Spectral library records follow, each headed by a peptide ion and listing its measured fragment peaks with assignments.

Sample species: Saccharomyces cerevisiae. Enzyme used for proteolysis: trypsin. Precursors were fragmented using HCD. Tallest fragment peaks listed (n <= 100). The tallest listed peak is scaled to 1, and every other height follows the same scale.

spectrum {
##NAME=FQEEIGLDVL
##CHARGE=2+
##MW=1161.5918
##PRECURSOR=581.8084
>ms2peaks
84.045: 0.06 <imm(E-18)>
84.082: 0.05
86.097: 1.00 <imm(L/I)>
86.100: 0.04
88.040: 0.08 <imm(D)>
101.072: 0.06 <imm(Q)>
102.056: 0.05 <imm(E)>
110.072: 0.04
120.082: 0.54 <imm(F)>
129.103: 0.13
130.051: 0.04
130.087: 0.05
132.103: 0.49 <y1>
136.077: 0.20
143.119: 0.12
147.114: 0.07
157.135: 0.06
165.104: 0.08
171.114: 0.18
171.151: 0.04
173.130: 0.10
173.503: 0.33
173.513: 0.31
175.073: 0.04
175.120: 0.07
183.114: 0.04
185.094: 0.05
185.130: 0.04
185.167: 0.10
187.110: 0.38
187.146: 0.07
199.183: 0.04
201.125: 0.27
213.089: 0.11
213.162: 0.05 <y2-18>
215.105: 0.21
229.120: 0.24
231.172: 0.22 <y2>
235.110: 0.06
241.084: 0.04
243.136: 0.05
258.111: 0.10
259.095: 0.08
259.111: 0.08 <b2-17>
261.162: 0.04
276.137: 0.42 <b2>
286.142: 0.44 <GLD internal>
300.157: 0.06 <EIG internal>
310.179: 0.05
326.174: 0.09
344.201: 0.04
347.208: 0.04
354.170: 0.07 <EEI-18 internal>
357.217: 0.07
360.159: 0.04
369.145: 0.04 <QEE-18 internal>
370.128: 0.06
372.180: 0.15 <EEI internal>
385.212: 0.08 <GLDV internal>
387.156: 0.13 <QEE internal>
389.223: 0.05
399.228: 0.19 <IGLD internal>
405.181: 0.21 <b3>
411.192: 0.04
455.220: 0.12
483.212: 0.05
498.299: 0.04 <y5-18>
500.241: 0.06 <QEEI internal>
506.226: 0.05 <a4>
510.263: 0.04
516.214: 0.05 <b4-18>
517.199: 0.06 <b4-17>
534.225: 0.50 <b4>
540.237: 0.07
591.248: 0.06
602.289: 0.08
617.343: 0.20
619.316: 0.11 <a5>
629.302: 0.04 <b5-18>
647.310: 0.26 <b5>
657.316: 0.07
673.346: 0.05
686.321: 0.04 <b6-18>
688.380: 0.19
704.332: 0.30 <b6>
729.370: 0.04
730.368: 0.06
732.394: 0.04
767.370: 0.05
776.473: 0.05
799.407: 0.06 <b7-18>
801.469: 0.07
810.498: 0.05
814.365: 0.04
817.415: 0.09 <b7>
819.361: 0.08
834.381: 0.04
845.480: 0.05
914.434: 0.04 <b8-18>
932.445: 0.21 <b8>
}
Reliability: near certain